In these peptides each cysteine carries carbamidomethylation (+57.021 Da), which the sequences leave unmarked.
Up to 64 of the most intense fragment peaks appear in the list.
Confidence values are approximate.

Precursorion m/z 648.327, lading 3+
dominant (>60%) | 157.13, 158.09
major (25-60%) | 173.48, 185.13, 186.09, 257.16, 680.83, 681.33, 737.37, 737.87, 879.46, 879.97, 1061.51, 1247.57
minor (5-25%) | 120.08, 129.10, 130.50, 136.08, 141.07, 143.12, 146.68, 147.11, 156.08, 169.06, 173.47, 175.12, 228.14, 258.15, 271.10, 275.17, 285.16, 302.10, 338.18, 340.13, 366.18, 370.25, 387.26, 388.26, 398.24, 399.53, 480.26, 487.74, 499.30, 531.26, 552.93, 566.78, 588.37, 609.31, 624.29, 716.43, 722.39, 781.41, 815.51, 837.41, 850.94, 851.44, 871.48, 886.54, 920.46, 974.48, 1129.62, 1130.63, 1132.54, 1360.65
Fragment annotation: a2 158.09; b2 186.09; y11 1247.57; y12²⁺+i 681.33; y13²⁺+i 737.87; y9 1061.51; y12²⁺ 680.83; y13²⁺ 737.37; y7 837.41; y10 1132.54; y12 1360.65; y8 974.48; y6 722.39; y8²⁺ 487.74; y11²⁺ 624.29; y4 480.26; internal-GGGL 285.16; y2 338.18; y1 175.12; immonium Y 136.08; b2-NH3 169.06; y9²⁺ 531.26; y10²⁺ 566.78; internal-GGL 228.14; y5 609.31; y16²⁺ 850.94; internal-HDL 366.18; b5-NH3 340.13
Best match: NAGGGLLLDASHDLEAAYR (confidence 0.99)
PTMs: none; Elemental formula: C83H131N25O29; Calculated mass: 1941.9545 Da; Explained intensity: 51%; Backbone bonds with an ion: 14 of 18; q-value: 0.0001; Residues the ladder does not order: N1-A2, G4-L6

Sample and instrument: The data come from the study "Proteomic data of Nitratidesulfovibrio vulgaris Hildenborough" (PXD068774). Sample source (organism): Nitratidesulfovibrio vulgaris str. Hildenborough. Recorded for this sample: strain: Hildenborough DSM 644; material: whole cell pellet; treatment: no sulfamethoxazole; dose: 0 µM; medium: hydrogen, acetate, sulfate; time: day 31, late stationary phase; extract: tryptic digest of crude extract. Enzyme used for proteolysis: trypsin. Instrument used: Orbitrap Fusion. Fragmentation used: HCD.